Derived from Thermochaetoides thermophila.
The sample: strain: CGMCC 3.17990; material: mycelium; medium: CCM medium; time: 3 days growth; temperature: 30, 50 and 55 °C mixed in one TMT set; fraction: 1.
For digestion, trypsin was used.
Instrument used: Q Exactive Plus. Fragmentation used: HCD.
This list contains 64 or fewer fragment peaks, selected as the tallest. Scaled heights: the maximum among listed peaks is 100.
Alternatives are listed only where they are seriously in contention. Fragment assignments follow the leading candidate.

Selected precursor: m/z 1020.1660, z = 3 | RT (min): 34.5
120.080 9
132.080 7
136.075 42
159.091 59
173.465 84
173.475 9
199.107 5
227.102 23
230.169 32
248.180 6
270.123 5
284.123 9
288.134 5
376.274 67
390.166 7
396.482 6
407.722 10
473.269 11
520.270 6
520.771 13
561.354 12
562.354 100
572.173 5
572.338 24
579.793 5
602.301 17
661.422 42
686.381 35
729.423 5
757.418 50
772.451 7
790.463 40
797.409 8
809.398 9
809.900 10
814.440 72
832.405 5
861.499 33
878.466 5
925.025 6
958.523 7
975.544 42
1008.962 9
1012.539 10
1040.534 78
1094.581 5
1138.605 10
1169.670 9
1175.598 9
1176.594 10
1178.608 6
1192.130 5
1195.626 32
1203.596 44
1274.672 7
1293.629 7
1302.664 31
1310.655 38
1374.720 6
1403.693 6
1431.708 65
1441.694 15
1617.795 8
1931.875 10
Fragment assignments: 562.354 y2+; 1040.534 b8+; 814.440 b6+; 376.274 y1+; 1431.708 b11+; 159.091 imm W; 757.418 b5+; 1203.596 b9+; 975.544 y6+; 136.075 imm Y; 661.422 y3+; 790.463 y4+; 1310.655 y9+; 686.381 b4+; 861.499 y5+; 230.169 intact tag; 1195.626 y8+; 1302.664 b10+; 572.338 b3+; 227.102 internal PE; 1441.694 y10+; 473.269 b2+; 1138.605 y7+; 1012.539 a8+; 1176.594 a9+ isotope; 284.123 internal GPE; 1175.598 a9+; 797.409 b6-NH3+; 1617.795 b12+; 1274.672 a10+; 390.166 internal PEY; 958.523 y6-NH3+; 772.451 y4-H2O+; 1178.608 y8-NH3+; 729.423 a5+; 199.107 internal PE-CO
Plausible peptides:
  (tmt)-GWVNAGPEYVEWMDGYNAEVWK(tmt) [99%]
Error: +0.8 ppm; Intensity explained: 79%; Cleavages seen: 19 of 21; Protein match: Rhodanese-like domain-containing protein (CTHT_0064090, G0SEK7); Species: Chaetomium thermophilum; Observed mass: 3057.476 Da